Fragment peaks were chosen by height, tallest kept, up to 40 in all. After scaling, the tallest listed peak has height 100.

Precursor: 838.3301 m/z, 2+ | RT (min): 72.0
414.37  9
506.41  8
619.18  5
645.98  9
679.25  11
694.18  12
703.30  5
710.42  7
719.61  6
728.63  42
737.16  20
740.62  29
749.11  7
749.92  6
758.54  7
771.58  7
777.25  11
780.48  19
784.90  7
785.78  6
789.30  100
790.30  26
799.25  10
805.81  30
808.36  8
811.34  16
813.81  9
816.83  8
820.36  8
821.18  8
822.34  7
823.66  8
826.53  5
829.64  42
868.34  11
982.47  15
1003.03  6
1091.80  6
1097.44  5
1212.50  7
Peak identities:
694.18	y6
808.36	y7
414.37	b2
710.42	b4
868.34	b6
982.47	b7
1097.44	b8
1212.50	b9
789.30	parent-H3PO4++
829.64	parent-H2O++
Potential peptides:
* (tmt)-LAS(ph)ESANDDNEDS, 75%
* (tmt)-LASES(ph)ANDDNEDS, 25%
These differ only in where the modification sits.
Neutral mass: 1674.646 Da

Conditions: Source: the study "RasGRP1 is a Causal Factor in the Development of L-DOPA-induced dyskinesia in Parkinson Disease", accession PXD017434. Taxon: Mus musculus. Sample conditions: material: striatum; treatment: L-DOPA; extract: phosphopeptide enrichment (Fe-NTA). The peptides come from proteins digested with trypsin. Measured on Orbitrap Fusion (CID). Fragment tolerance: 0.5 m/z.